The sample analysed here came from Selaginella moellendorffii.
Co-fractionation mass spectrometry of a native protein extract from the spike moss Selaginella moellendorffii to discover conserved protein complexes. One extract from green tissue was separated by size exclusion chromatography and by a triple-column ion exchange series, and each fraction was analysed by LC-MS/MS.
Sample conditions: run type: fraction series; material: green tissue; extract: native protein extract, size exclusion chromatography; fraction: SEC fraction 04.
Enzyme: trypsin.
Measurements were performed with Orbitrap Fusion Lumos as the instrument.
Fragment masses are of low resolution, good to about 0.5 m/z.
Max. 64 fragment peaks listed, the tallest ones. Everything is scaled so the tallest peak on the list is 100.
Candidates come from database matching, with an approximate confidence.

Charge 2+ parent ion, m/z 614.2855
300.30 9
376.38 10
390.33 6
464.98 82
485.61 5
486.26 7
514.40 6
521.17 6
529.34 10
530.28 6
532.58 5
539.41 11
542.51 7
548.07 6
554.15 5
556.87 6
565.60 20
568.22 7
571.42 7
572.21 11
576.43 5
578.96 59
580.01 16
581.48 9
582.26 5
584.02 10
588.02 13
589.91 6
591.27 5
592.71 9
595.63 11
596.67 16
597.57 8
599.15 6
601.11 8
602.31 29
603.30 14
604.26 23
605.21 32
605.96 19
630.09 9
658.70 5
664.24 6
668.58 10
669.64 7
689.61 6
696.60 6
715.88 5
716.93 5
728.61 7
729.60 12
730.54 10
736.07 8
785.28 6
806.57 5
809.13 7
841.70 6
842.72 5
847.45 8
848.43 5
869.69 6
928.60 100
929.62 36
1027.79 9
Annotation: 376.38: y4, 539.41: y5, 668.58: y6, 928.60: y8, 464.98: y8++, 300.30: b3, 689.61: b6, 542.51: b5-H2O, 605.21: parent-H2O++, 929.62: y8 13C
Suggested sequence: EGIPYEYGSGR
Confidence: fairly confident, 90%
Not ruled out: n/a
Error: -0.3 ppm
Cleavages seen: 4 of 10
Observed mass: 1226.556 Da